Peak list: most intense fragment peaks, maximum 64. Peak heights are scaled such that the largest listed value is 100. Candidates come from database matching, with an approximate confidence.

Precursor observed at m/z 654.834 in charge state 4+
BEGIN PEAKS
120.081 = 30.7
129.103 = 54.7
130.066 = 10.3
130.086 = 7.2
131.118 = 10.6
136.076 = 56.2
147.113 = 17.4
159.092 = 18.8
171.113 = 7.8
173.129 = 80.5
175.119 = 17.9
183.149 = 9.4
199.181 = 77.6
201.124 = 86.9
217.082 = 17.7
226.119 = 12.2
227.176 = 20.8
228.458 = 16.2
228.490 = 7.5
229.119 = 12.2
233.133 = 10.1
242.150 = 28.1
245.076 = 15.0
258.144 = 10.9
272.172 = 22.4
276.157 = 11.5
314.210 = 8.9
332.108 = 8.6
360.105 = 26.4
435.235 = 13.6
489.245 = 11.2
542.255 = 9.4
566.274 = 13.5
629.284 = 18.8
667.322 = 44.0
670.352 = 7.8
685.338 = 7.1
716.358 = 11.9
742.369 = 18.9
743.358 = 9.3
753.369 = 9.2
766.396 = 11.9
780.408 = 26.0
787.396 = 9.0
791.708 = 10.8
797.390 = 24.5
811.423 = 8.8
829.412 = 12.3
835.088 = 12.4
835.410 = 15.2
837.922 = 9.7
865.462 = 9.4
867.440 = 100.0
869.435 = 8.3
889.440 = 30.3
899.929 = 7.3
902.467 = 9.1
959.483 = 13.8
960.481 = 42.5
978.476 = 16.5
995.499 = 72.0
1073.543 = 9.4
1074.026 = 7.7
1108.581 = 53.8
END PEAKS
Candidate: LLDEDLDKTLEENKAFISHEEK (99%)
Calculated monoisotopic mass: 2615.2966 Da
Bonds covered: 13 of 21
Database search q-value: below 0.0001
From protein: Kinesin-like protein KIF20B (KIF20B, Q96Q89)
Precursor neutral mass: 2615.307 Da
What each peak is: 120.081 = immonium F; 129.103 = y1-H2O; 130.066 = y2-NH3++; 130.086 = y1-NH3; 147.113 = y1; 199.181 = a2; 227.176 = b2; 258.144 = y2-H2O; 276.157 = y2; 314.210 = a3; 360.105 = internal-DED; 542.255 = y4; 629.284 = y5; 742.369 = y6; 787.396 = y13++; 797.390 = y20+++; 829.412 = y14-NH3++; 835.088 = y21+++; 837.922 = y14++; 889.440 = y7; 959.483 = y16++; 960.481 = y8; 1073.543 = y18++
Further peaks fit a co-eluting peptide: TVIQSLTMYPR, charge 2, m/z 654.85; its peaks: 175.119 = y1; 201.124 = b2; 272.172 = y2; 435.235 = y3; 566.274 = y4; 667.322 = y5; 780.408 = y6; 867.440 = y7; 995.499 = y8; 1108.581 = y9

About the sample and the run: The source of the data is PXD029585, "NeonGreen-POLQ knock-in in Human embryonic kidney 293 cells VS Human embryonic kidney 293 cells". Taxon: Homo sapiens. Experimental condition: strain: HEK-293T; material: nuclear extract; extract: mNeonGreen-Trap immunoprecipitation. Protease for the digest: trypsin. Instrument used: Orbitrap Exploris 480. Fragmentation used: HCD.